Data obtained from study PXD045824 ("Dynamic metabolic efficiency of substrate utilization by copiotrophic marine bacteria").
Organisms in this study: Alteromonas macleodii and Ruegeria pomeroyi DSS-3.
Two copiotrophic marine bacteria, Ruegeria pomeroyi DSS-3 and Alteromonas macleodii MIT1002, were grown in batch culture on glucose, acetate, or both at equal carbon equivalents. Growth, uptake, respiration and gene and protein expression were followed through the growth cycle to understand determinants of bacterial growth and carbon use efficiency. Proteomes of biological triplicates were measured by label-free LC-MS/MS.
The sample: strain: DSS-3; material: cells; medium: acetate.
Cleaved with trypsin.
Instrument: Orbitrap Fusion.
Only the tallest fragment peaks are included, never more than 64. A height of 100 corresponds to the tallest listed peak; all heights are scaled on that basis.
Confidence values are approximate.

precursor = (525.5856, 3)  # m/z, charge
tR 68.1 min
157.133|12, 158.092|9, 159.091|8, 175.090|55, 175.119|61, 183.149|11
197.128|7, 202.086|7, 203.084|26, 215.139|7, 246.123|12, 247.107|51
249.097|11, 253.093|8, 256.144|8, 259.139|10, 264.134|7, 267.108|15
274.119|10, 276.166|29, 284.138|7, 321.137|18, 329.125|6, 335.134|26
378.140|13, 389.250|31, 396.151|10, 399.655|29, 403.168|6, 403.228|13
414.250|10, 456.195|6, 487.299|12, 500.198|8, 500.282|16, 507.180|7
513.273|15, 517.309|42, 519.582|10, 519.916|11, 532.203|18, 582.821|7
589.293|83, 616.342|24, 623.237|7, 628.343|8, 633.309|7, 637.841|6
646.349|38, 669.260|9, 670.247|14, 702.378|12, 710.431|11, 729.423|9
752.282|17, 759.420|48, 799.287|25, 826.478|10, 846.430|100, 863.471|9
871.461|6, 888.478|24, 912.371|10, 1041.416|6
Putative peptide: QYEEHELEQITR (confident, 99%)
Mods: none
Molecular formula: C67H103N19O25
Intensity explained: 46%
Bonds covered: 7 of 11
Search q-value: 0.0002
Protein match: Glutamate dehydrogenase (SPO1743, Q5LSM4)
Organism: Ruegeria pomeroyi
Order taken from the database: Q1-E4, E6-L7
Annotated peaks:
158.092 y1-NH3
175.119 y1
197.128 internal-IT-H2O
215.139 internal-IT
249.097 internal-EH-H2O
259.139 y2-NH3
264.134 a2
267.108 internal-EH
274.119 b2-H2O
276.166 y2
335.134 b5-H2O^2+
378.140 internal-EEH-H2O
389.250 y3
396.151 internal-EEH
399.655 b6-H2O^2+
456.195 b7-H2O^2+
500.282 y4-NH3
513.273 y8^2+
517.309 y4
519.582 precursor-H2O^3+
519.916 precursor-H2O^3+ isotope
532.203 b4-H2O
628.343 y5-H2O
633.309 y10-H2O^2+
646.349 y5
669.260 b5-H2O
670.247 b5-NH3
799.287 b6-NH3
888.478 y7
912.371 b7-NH3
1041.416 b8-NH3